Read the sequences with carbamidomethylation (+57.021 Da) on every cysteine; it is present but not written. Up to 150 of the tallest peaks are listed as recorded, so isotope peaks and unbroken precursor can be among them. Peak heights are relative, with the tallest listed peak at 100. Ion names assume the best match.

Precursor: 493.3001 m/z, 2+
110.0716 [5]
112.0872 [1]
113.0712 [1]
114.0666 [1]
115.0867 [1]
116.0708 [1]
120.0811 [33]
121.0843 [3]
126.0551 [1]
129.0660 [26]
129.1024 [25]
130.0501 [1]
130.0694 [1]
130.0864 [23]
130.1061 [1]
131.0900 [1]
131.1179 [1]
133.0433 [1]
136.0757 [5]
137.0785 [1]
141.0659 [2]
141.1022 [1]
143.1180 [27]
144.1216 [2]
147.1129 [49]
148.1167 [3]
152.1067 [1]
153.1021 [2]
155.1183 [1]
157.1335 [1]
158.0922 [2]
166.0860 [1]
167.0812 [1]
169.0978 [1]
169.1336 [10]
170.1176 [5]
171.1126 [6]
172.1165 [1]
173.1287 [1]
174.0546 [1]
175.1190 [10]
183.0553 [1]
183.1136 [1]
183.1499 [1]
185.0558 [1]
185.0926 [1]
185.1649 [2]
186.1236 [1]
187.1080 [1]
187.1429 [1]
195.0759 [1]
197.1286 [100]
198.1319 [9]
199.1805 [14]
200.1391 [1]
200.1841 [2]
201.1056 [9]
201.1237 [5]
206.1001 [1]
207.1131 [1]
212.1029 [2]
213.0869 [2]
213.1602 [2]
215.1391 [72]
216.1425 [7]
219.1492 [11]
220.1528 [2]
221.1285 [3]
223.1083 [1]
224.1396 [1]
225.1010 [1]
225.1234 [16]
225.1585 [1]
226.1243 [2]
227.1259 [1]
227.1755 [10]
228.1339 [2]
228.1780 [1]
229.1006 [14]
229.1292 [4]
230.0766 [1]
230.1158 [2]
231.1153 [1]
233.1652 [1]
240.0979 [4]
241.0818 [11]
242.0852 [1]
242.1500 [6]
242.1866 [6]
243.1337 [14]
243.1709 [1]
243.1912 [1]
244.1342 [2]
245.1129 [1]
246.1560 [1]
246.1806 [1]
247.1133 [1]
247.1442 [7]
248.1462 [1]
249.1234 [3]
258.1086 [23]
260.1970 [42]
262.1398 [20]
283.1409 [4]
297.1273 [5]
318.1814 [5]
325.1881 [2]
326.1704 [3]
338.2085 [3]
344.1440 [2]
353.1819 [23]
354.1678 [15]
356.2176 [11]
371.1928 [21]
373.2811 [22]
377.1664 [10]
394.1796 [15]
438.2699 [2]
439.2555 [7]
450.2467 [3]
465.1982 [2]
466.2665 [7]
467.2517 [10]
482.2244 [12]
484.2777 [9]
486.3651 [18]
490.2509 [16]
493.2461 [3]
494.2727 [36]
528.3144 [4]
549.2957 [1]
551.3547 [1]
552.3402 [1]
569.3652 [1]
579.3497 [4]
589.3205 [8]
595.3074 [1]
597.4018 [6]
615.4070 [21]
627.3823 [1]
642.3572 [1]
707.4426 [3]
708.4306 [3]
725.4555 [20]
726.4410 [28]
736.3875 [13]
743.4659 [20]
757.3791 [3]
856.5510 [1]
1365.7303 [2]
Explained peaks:
- 147.1129: y1 +K
- 260.1970: y2 +L
- 373.2811: y3 +L
- 486.3651: y4 +L
- 615.4070: y5 +E
- 743.4659: y6 +Q
- 856.5510: y7 +I
- 243.1337: b2 +EI
- 371.1928: b3 +Q
- 129.1024: y1-H2O
- 130.0864: y1-NH3
- 242.1866: y2-H2O
- 243.1709: y2-NH3
- 597.4018: y5-H2O
- 725.4555: y6-H2O
- 726.4410: y6-NH3
- 225.1234: b2-H2O
- 353.1819: b3-H2O
- 354.1678: b3-NH3
- 482.2244: b4-H2O
- 595.3074: b5-H2O
- 215.1391: a2
- 199.1805: internal LL-CO
- 227.1755: internal LL
- 230.1158: internal QE-CO
- 240.0979: internal QE-H2O
- 242.1500: internal IQ
- 258.1086: internal QE
- 338.2085: internal ELL-H2O
- 356.2176: internal ELL
- 484.2777: internal IQEL
- 131.0900: y1-NH3 isotope
- 148.1167: y1 isotope
- 200.1841: internal LL-CO isotope
- 216.1425: a2 isotope
- 226.1243: b2-H2O isotope
- 227.1259: b2-H2O 2nd isotope
- 228.1780: internal LL isotope
- 243.1912: y2-H2O isotope
- 244.1342: b2 isotope
Shortlist:
#1 EIQELLLK: 0.99
Chemical formula: C45H80N10O14; Theoretical neutral mass: 984.5855 Da; Precursor error: +0.1 ppm; Cleavages seen: 7 of 7; Measured neutral mass: 984.586 Da; Order not fixed by the main ion series: none

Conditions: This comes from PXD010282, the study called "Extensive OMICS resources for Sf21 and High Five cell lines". The study covers Spodoptera frugiperda and Trichoplusia ni. Sample conditions: strain: Sf21; material: cells; extract: tryptic peptides, high pH reversed-phase prefractionated; method: MaxQuant Andromeda peak list, HCD FTMS. The digestion used trypsin. Processing: isotope clusters collapsed and converted to charge 1; other peaks left as measured.